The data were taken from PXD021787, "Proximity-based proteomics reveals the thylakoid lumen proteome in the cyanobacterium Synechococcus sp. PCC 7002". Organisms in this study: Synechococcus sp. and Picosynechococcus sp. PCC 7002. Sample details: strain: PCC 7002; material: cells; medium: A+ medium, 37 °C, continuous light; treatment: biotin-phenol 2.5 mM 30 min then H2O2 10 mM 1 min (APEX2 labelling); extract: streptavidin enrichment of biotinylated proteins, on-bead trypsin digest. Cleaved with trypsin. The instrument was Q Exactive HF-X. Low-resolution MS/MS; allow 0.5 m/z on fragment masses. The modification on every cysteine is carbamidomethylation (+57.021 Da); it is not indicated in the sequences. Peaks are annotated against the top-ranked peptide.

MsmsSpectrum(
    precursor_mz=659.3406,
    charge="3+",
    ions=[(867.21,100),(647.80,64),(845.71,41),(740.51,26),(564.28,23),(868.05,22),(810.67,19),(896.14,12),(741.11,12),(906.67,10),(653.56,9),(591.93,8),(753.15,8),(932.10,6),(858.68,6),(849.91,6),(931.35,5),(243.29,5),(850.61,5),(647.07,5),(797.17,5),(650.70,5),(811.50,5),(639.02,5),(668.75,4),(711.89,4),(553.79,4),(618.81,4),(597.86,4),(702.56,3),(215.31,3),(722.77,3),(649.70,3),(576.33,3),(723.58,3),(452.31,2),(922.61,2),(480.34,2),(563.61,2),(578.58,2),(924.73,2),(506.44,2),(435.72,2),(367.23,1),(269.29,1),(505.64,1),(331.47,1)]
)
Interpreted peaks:
m/z 553.79: y9^2
m/z 711.89: y12^2
m/z 740.51: y13^2
m/z 797.17: y14^2
m/z 845.71: y15^2
m/z 564.28: y15^3
m/z 896.14: y16^2
m/z 906.67: b17-H2O^2
m/z 653.56: precursor-H2O^3
Ranking:
  QGTPLGSNDRLDVYEALK: 99%
Mods: none | Molecular formula: C85H138N24O30 | Calculated monoisotopic mass: 1975.0011 Da | Intensity explained: 29% | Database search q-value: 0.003 | From protein: Biotin synthase (bioB, B1XNE1) | Stretches of unproven order: Q1-G2, S7-D9, R10-K18